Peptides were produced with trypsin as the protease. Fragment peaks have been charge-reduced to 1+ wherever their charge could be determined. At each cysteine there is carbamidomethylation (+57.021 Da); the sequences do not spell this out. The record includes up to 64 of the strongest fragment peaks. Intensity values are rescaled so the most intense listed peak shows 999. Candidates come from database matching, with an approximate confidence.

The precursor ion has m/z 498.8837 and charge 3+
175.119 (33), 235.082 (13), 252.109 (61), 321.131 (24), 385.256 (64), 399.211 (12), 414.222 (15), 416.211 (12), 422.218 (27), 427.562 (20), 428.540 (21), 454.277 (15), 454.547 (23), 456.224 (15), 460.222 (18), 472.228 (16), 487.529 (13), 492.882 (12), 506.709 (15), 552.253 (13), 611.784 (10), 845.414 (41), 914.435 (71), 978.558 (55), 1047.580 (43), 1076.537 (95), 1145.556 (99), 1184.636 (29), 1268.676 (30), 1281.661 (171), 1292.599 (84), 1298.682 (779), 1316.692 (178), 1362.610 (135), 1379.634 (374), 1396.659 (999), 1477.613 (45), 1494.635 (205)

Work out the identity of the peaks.
175.119,y1
235.082,b2-NH3
252.109,b2
321.131,b3-H3PO4
385.256,y3
454.277,y4-H3PO4
492.882,parent-H2O+++
506.709,b8-H3PO4++
552.253,y4
845.414,b7-H3PO4
978.558,y8-H3PO4
1076.537,y8
1145.556,y9-H3PO4
1494.635,parent

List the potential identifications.
NHS[Phospho]PRRDS[Phospho]PLR
Assignment confidence: very strong
Also possible: none

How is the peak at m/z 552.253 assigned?
At m/z 552.253 the ion is y4, which denotes the last 4 residues (SPLR), charge 1+.